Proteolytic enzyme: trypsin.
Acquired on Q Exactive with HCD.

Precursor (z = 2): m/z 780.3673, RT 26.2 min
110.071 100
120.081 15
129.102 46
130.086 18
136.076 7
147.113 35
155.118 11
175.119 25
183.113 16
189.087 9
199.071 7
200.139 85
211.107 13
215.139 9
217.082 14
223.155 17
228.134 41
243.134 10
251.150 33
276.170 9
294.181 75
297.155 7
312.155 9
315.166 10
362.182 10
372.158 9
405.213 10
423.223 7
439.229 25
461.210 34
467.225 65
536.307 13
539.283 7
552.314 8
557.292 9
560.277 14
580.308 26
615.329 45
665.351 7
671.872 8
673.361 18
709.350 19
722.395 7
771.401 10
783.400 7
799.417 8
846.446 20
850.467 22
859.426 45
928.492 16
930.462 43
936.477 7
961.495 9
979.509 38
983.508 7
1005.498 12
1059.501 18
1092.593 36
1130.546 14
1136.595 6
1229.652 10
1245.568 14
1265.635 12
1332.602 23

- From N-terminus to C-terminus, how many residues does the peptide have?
  Its length is 15 residues.

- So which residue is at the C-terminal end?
  R (arginine).

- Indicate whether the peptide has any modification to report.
  The answer is no.

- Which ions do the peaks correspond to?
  {"175.119": "y1", "461.210": "y4", "560.277": "y5", "673.361": "y6", "859.426": "y8", "930.462": "y9", "1059.501": "y10", "1130.546": "y11", "1245.568": "y12", "1332.602": "y13", "228.134": "b2", "315.166": "b3", "211.107": "b2-NH3", "297.155": "b3-H2O", "200.139": "a2"}

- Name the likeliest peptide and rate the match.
  * NLSDAEAGELVGNDR: 0.99
Looks chimeric with: DTLHLEGKELEFK [z=2] - y1 147.113, b2 217.082, y2 294.181, y3 423.223, b4 467.225, y4 536.307, b5 580.308, y5 665.351, b6 709.350, y7 850.467, y8 979.509, y9 1092.593, b10 1136.595, y10 1229.652, b11 1265.635